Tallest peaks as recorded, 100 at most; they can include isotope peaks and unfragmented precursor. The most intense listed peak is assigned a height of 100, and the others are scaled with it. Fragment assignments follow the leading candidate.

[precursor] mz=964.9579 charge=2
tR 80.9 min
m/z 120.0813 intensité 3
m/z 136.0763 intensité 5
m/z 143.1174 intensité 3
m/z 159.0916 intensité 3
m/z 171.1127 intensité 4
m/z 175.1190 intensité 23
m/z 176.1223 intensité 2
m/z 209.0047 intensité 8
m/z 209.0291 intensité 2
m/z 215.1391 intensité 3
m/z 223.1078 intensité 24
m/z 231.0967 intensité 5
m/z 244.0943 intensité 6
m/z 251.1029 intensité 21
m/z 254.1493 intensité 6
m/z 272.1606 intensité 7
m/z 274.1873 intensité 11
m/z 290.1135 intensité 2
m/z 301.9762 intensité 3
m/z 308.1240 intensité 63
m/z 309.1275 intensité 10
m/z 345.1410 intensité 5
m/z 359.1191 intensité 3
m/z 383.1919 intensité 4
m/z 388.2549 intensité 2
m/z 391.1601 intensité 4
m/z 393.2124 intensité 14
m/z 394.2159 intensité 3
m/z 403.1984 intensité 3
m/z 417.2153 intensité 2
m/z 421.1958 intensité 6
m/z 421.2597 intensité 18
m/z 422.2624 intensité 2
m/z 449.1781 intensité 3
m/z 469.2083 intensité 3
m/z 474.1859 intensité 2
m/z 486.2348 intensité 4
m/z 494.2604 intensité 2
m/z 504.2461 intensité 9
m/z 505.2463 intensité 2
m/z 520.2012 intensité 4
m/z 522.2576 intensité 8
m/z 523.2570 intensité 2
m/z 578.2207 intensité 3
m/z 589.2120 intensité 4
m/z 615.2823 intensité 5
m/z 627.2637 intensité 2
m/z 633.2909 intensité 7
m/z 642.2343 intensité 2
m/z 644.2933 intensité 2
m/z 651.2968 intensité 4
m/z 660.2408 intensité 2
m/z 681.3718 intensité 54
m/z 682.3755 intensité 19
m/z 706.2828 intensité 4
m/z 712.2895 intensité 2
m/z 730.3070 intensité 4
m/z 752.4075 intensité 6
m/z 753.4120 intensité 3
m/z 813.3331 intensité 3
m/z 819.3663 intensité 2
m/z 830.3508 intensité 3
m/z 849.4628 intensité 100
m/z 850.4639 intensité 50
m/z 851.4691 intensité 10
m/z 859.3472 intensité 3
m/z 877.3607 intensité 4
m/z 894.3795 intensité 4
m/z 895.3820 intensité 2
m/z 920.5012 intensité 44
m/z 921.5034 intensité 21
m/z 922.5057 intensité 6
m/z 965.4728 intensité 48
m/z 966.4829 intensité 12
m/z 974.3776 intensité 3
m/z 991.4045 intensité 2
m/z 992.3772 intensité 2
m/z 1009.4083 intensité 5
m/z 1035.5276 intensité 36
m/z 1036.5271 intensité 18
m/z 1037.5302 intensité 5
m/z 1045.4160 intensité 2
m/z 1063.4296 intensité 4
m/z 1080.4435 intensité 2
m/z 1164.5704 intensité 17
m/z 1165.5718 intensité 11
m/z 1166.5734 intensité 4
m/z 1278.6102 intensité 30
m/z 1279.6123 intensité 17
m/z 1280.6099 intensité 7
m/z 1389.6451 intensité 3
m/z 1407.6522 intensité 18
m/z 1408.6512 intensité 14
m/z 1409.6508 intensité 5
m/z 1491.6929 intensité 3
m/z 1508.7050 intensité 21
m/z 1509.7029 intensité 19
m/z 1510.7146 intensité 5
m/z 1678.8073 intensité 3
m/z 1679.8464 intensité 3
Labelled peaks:
mz,ion
175.1190,y1+ +R
274.1873,y2+ +V
421.2597,y3+ +F
681.3718,y5+ +PY
752.4075,y6+ +A
849.4628,y7+ +P
920.5012,y8+ +A
1035.5276,y9+ +D
1164.5704,y10+ +E
1278.6102,y11+ +N
1407.6522,y12+ +E
1508.7050,y13+ +T
1678.8073,y15+ +GL
251.1029,b2+ +SY
308.1240,b3+ +G
522.2576,b5+ +LT
651.2968,b6+ +E
894.3795,b8+ +NE
1009.4083,b9+ +D
1080.4435,b10+ +A
1389.6451,y12-H2O+
290.1135,b3-H2O+
403.1984,b4-H2O+
504.2461,b5-H2O+
633.2909,b6-H2O+
877.3607,b8-NH3+
991.4045,b9-H2O+
992.3772,b9-NH3+
1063.4296,b10-NH3+
223.1078,a2+
494.2604,a5+
143.1174,int GL-CO
171.1127,int GL
215.1391,int LT
231.0967,int TE
244.0943,int EN
254.1493,int GLT-H2O
272.1606,int GLT
345.1410,int TEN
359.1191,int NED
474.1859,int TENE
120.0813,immonium F
136.0763,immonium Y
176.1223,y1+ isotope
309.1275,b3+ isotope
422.2624,y3+ isotope
505.2463,b5-H2O+ isotope
523.2570,b5+ isotope
682.3755,y5+ isotope
753.4120,y6+ isotope
850.4639,y7+ isotope
851.4691,y7+ 2nd isotope
895.3820,b8+ isotope
921.5034,y8+ isotope
922.5057,y8+ 2nd isotope
1036.5271,y9+ isotope
1037.5302,y9+ 2nd isotope
1165.5718,y10+ isotope
1166.5734,y10+ 2nd isotope
1279.6123,y11+ isotope
1280.6099,y11+ 2nd isotope
1408.6512,y12+ isotope
1409.6508,y12+ 2nd isotope
1509.7029,y13+ isotope
1510.7146,y13+ 2nd isotope
Peptide candidates:
  SYGLTENEDAPAPYFVR: 99%
Modified residues: none
Elemental formula: C87H125N21O29
Calculated monoisotopic mass: 1927.8952 Da
Precursor error: +3.1 ppm
Explained intensity: 82%
Bonds covered: 14 of 16
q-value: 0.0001
Measured neutral mass: 1927.901 Da
Order not shown by the fragments: S1-Y2, P13-Y14

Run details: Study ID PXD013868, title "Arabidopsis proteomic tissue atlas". The origin of the sample is Arabidopsis thaliana. Atlas of the proteome and phosphoproteome of 30 tissues of Arabidopsis thaliana Col-0, with protein complex profiling by size-exclusion chromatography in leaf, flower and root, and a seed protein chase experiment with cycloheximide or MG132 over 8 to 24 h. Each sample was deeply fractionated offline, so runs are fractions of samples. Tissues homogenized, trypsin digested; full proteome fractionated by hydrophilic strong anion exchange (24 fractions), phosphopeptides IMAC-enriched and basic RP fractionated; native SEC (Superose 6, 80 fractions); DDA on Q Exactive HF. The proteins had been digested by trypsin. How were the spectra acquired? On Q Exactive HF, using HCD.